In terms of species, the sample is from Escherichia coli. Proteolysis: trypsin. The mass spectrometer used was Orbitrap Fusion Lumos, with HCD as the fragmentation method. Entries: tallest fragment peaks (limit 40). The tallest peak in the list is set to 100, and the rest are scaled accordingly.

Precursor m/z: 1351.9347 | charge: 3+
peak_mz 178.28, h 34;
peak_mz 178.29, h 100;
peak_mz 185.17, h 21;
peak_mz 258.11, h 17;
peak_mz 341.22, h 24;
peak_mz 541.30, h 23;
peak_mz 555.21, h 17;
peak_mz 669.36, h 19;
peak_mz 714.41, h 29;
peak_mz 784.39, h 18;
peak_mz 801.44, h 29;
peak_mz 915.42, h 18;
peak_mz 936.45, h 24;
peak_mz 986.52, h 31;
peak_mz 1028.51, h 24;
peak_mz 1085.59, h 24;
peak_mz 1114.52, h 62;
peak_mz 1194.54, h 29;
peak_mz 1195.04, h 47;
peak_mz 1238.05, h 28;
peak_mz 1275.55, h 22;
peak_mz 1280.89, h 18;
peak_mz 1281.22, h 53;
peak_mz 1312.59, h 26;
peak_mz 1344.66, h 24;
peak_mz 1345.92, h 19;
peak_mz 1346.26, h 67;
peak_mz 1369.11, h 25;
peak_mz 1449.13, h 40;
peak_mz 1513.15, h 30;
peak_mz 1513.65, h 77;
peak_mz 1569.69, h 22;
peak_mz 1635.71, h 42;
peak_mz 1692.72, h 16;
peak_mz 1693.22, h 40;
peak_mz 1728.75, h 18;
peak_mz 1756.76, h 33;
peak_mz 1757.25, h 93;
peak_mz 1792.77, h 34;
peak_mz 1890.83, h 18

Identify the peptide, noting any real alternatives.
LVQEAGADMIEC[+57.0215]N[+0.9840]FSC[+57.0215]PQMTSHAMGSDVGQSPELVEK (confidence 0.90)

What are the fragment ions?
714.41 y6; 801.44 y7; 986.52 y9; 1085.59 y10; 1344.66 y13; 936.45 y18^2+; 1114.52 y21^2+; 1194.54 y22^2+; 1238.05 y23^2+; 1369.11 y25^2+; 1449.13 y26^2+; 1513.65 y27^2+; 1635.71 y29^2+; 1693.22 y30^2+; 1728.75 y31^2+; 1757.25 y32^2+; 1792.77 y33^2+; 1281.22 y35^3+; 341.22 b3; 541.30 b5; 669.36 b7; 784.39 b8; 915.42 b9; 1028.51 b10; 185.17 a2; 1345.92 p-H2O^3+; 1346.26 p-NH3^3+; 258.11 int(QE); 1195.04 y22^2+ M+1